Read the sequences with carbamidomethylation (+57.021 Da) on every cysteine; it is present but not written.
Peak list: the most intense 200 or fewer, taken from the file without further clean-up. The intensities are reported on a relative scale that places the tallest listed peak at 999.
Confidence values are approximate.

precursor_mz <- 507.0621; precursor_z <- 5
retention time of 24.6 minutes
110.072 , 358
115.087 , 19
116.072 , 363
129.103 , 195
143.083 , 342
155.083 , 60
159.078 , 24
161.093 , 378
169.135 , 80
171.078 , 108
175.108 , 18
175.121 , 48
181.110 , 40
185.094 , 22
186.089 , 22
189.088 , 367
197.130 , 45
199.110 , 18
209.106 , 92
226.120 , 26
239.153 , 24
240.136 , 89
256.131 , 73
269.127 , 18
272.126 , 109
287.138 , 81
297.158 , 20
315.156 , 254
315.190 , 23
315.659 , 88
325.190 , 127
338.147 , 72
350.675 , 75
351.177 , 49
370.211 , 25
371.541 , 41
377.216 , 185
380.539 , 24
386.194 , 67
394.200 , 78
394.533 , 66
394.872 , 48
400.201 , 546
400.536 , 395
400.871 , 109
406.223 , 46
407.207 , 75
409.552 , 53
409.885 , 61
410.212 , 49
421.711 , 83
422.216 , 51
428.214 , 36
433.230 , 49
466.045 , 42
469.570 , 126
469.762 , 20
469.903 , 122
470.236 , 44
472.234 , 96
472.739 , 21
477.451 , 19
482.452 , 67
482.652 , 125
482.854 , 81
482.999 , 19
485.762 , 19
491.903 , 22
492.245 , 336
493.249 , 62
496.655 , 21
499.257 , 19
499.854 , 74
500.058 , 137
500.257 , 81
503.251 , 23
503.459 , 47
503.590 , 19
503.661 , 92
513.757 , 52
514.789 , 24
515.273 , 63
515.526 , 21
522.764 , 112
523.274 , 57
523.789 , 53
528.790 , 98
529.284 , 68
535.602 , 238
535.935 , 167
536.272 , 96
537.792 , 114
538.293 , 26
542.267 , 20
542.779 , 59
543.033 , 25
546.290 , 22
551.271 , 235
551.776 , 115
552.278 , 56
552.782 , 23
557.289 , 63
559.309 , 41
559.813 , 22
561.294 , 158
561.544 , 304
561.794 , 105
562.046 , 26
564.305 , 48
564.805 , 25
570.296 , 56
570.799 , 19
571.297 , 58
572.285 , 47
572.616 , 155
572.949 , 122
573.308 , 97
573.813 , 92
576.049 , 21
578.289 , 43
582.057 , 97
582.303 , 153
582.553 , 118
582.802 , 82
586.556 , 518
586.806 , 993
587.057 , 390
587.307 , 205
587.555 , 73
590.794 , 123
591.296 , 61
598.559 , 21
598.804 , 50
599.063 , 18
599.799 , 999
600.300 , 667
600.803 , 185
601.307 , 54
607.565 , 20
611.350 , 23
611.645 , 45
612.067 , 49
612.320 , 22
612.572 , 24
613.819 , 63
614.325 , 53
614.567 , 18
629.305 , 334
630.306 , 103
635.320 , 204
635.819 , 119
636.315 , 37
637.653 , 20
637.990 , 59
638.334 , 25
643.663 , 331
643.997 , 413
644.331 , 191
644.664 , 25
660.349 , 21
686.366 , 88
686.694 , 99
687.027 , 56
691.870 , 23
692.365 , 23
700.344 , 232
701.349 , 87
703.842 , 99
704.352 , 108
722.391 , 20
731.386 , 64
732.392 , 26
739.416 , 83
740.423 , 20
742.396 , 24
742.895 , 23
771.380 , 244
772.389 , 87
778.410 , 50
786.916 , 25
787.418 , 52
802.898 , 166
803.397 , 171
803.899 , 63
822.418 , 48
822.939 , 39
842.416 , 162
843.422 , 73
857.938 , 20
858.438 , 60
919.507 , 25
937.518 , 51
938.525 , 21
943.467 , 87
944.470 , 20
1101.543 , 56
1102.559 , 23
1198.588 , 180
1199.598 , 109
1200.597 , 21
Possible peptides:
1. STTGQKPVQPTHAPGTTAAAHN[+0.9840]TTR	very strong
PTMs: deamidation on N22 | Molecular formula: C105H171N35O38 | Calculated mass: 2530.2524 Da | Intensity explained: 61% | Cleavages seen: 19 of 24 | Observed mass: 2530.274 Da | Order not fixed by the main ion series: S1-T2, T3-Q5, P7-V8
Annotation: 175.121 [y1+], 377.216 [y3+], 492.245 [y4+], 629.305 [y5+], 315.156 [y5++], 700.344 [y6+], 350.675 [y6++], 771.380 [y7+], 386.194 [y7++], 842.416 [y8+], 421.711 [y8++], 943.467 [y9+], 472.234 [y9++], 522.764 [y10++], 1101.543 [y11+], 551.271 [y11++], 1198.588 [y12+], 599.799 [y12++], 400.201 [y12+++], 635.320 [y13++], 703.842 [y14++], 469.570 [y14+++], 503.251 [y15+++], 802.898 [y16++], 535.602 [y16+++], 578.289 [y17+++], 643.663 [y19+++], 686.366 [y20+++], 189.088 [b2+], 513.757 [y10-H2O++], 542.267 [y11-H2O++], 590.794 [y12-H2O++], 171.078 [b2-H2O+], 272.126 [b3-H2O+], 161.093 [a2+], 503.459 [p-H2O^5], 503.661 [p-NH3^5], 115.087 [int(AA-CO)], 143.083 [int(AA)], 155.083 [int(PG)], 159.078 [int(TG)], 169.135 [int(PV-CO)], 181.110 [int(HA-CO)], 186.089 [int(GQ)], 197.130 [int(PV)], 199.110 [int(PT)], 209.106 [int(HA)], 226.120 [int(QP)], 256.131 [int(PGT)], 269.127 [int(TGQ-H2O)], 287.138 [int(TGQ)], 325.190 [int(PVQ)], 407.207 [int(PTHA)], 428.214 [int(PGTTA)], 499.257 [int(PGTTAA)], 660.349 [int(PVQPTH)], 110.072 [imm H], 315.659 [y5++ isotope], 351.177 [y6++ isotope], 400.536 [y12+++ isotope], 400.871 [y12+++ 2nd isotope], 422.216 [y8++ isotope], 469.903 [y14+++ isotope], 470.236 [y14+++ 2nd isotope], 472.739 [y9++ isotope], 493.249 [y4+ isotope], 503.590 [y15+++ isotope], 535.935 [y16+++ isotope], 536.272 [y16+++ 2nd isotope], 551.776 [y11++ isotope], 552.278 [y11++ 2nd isotope], 552.782 [y11++ 3rd isotope], 591.296 [y12-H2O++ isotope], 600.300 [y12++ isotope], 600.803 [y12++ 2nd isotope], 601.307 [y12++ 3rd isotope], 630.306 [y5+ isotope], 635.819 [y13++ isotope], 636.315 [y13++ 2nd isotope], 643.997 [y19+++ isotope], 644.331 [y19+++ 2nd isotope], 644.664 [y19+++ 3rd isotope], 686.694 [y20+++ isotope], 687.027 [y20+++ 2nd isotope], 701.349 [y6+ isotope], 772.389 [y7+ isotope], 803.397 [y16++ isotope], 803.899 [y16++ 2nd isotope], 843.422 [y8+ isotope], 944.470 [y9+ isotope], 1199.598 [y12+ isotope], 1200.597 [y12+ 2nd isotope]

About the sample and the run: The sample under study is from Homo sapiens. Cleavage enzyme: trypsin. Fragmentation method: HCD.